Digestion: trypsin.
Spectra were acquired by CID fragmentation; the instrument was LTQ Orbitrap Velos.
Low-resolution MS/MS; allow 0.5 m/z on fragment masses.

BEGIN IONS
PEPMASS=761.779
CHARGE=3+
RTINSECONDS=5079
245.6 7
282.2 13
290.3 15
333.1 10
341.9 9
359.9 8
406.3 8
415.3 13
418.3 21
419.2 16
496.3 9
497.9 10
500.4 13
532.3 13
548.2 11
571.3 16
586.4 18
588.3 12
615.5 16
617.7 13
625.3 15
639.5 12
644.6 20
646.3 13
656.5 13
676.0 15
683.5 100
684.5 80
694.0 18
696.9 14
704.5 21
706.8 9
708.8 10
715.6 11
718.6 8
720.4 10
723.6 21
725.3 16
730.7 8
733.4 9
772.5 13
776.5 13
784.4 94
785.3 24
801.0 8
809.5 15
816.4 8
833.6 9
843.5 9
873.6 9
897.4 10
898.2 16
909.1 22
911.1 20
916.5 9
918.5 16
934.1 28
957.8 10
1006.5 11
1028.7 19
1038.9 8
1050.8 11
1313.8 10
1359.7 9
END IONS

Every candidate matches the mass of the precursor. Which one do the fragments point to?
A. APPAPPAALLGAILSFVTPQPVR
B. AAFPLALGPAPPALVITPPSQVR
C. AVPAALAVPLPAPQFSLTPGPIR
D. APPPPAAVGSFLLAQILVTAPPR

Answer: B, AAFPLALGPAPPALVITPPSQVR.

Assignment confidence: 99%
Peak labels: 683.5 -> y6; 784.4 -> y7; 785.3 -> y7 iso1; 723.6 -> y14^2 or b8-H2O; 644.6 -> b14^2; 694.0 -> b15^2; 586.4 -> y5; 898.2 -> b19^2; 571.3 -> b6; 290.3 -> b3; 656.5 -> a7; 500.4 -> b5; 588.3 -> b13^2; 639.5 -> y12^2; 1006.5 -> b11; 897.4 -> y8; 245.6 -> y4^2